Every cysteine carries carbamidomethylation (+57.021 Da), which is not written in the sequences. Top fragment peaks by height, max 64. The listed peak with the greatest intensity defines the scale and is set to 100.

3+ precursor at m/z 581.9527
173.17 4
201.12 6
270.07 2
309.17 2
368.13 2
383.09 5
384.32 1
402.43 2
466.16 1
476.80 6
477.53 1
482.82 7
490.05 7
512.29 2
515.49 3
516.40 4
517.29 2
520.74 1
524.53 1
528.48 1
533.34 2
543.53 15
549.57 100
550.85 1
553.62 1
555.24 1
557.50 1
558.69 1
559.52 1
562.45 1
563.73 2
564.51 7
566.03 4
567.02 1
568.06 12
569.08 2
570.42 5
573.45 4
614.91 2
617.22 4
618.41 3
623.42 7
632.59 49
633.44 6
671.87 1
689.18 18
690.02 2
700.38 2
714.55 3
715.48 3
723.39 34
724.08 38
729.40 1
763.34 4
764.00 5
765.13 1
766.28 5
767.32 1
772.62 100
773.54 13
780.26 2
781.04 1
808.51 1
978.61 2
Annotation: 516.40: y4, 617.22: y5, 309.17: y5²⁺, 490.05: y8²⁺, 568.06: y9²⁺, 632.59: y10²⁺, 689.18: y11²⁺, 772.62: y12²⁺, 201.12: b2, 766.28: b6, 564.51: b9²⁺, 723.39: y12-H3PO4²⁺, 566.03: b10-H3PO4²⁺, 173.17: a2, 549.57: precursor-H3PO4³⁺, 517.29: y4+i, 767.32: b6+i
Proposed sequence: SLS(ph)IERPTYTNLNR
Match probability: 99%
Chemical formula: C71H119N22O27P | Precursor mass error: +0.6 ppm | Share of listed intensity explained: 68% | Bonds covered: 7 of 13 | Neutral mass: 1742.836 Da | Residues whose order the peaks leave open: S1-L2, P7-Y9, N11-R14

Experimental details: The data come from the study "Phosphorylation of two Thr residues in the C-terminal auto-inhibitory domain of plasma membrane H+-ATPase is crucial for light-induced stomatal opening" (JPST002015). Origin (species): Arabidopsis thaliana. Conditions of this sample: material: guard cell protoplasts; extract: phosphopeptides (HAMMOC enrichment). The proteins underwent trypsin digestion. Spectra were acquired on LTQ Orbitrap. MS2 resolution: low (0.5 m/z tolerance).